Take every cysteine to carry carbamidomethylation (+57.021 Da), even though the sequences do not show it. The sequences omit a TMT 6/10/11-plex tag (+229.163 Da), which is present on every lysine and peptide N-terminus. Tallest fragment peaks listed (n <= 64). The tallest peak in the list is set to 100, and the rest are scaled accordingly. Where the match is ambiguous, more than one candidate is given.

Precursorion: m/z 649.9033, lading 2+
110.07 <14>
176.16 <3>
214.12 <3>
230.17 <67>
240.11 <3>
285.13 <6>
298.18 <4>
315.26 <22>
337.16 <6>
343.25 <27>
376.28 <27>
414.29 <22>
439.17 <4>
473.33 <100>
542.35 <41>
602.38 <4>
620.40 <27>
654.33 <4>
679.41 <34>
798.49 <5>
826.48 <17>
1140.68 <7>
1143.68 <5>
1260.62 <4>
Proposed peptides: {"LAQHFPK": "confident"}
Modified residues: only the fixed ones
Formula: C56[13C]8H101N13[15N]2O13
Mass error: +0.6 ppm
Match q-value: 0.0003
From protein: Serine/threonine-protein kinase TBK1 (TBK1, Q9UHD2)
Observed mass: 1297.792 Da
Residues the ladder does not order: none
Fragment assignments:
110.07 <14> H immonium
176.16 <3> unassigned
214.12 <3> unassigned
230.17 <67> intact tag
240.11 <3> unassigned
285.13 <6> internal-HF
298.18 <4> unassigned
315.26 <22> a1
337.16 <6> internal-AQH
343.25 <27> b1
376.28 <27> y1
414.29 <22> b2
439.17 <4> unassigned
473.33 <100> y2
542.35 <41> b3
602.38 <4> y3-H2O
620.40 <27> y3
654.33 <4> unassigned
679.41 <34> b4
798.49 <5> a5
826.48 <17> b5
1140.68 <7> unassigned
1143.68 <5> unassigned
1260.62 <4> unassigned

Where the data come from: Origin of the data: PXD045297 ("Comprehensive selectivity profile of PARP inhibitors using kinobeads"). The sample is from Homo sapiens. Experimental condition: material: lysate mix of HEK293, K-562, HepG2 cells and placenta; method: kinobeads pull-down, TMT labelled. The digesting enzyme was trypsin.